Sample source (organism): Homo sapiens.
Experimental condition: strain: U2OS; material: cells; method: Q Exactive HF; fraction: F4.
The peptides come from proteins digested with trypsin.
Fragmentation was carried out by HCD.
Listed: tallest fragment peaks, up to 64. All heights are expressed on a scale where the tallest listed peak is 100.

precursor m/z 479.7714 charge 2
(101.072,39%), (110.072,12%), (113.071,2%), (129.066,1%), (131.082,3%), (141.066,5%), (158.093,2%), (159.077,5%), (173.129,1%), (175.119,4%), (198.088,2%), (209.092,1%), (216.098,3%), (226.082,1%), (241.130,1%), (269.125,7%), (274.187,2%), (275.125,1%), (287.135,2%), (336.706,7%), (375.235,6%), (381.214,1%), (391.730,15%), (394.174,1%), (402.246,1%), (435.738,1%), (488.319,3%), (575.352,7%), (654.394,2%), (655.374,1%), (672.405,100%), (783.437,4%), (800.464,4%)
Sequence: ASQPSLTVR - near certain, 99%
Modified residues: none
Molecular formula: C40H71N13O14
Monoisotopic mass: 957.5243 Da
Error: +4.1 ppm
Matched intensity: 90%
Backbone bonds with an ion: 7 of 8
Source protein: Melanoma-associated antigen D4 (MAGED4, Q96JG8)
Position in protein: 374-382
Observed mass: 957.528 Da
Fragment annotation:
(101.072,39%) "Imm-Q", (110.072,12%) "unassigned", (113.071,2%) "unassigned", (129.066,1%) "unassigned", (131.082,3%) "a2", (141.066,5%) "b2-H2O", (158.093,2%) "y1-NH3", (159.077,5%) "b2", (173.129,1%) "unassigned", (175.119,4%) "y1", (198.088,2%) "internal SQ-H2O", (209.092,1%) "unassigned", (216.098,3%) "internal SQ", (226.082,1%) "unassigned", (241.130,1%) "unassigned", (269.125,7%) "b3-H2O", (274.187,2%) "y2", (275.125,1%) "unassigned", (287.135,2%) "b3", (336.706,7%) "y6^2+", (375.235,6%) "y3", (381.214,1%) "unassigned", (391.730,15%) "y7-H2O^2+", (394.174,1%) "unassigned", (402.246,1%) "unassigned", (435.738,1%) "y8-NH3^2+", (488.319,3%) "y4", (575.352,7%) "y5", (654.394,2%) "y6-H2O", (655.374,1%) "y6-NH3", (672.405,100%) "y6", (783.437,4%) "y7-NH3", (800.464,4%) "y7"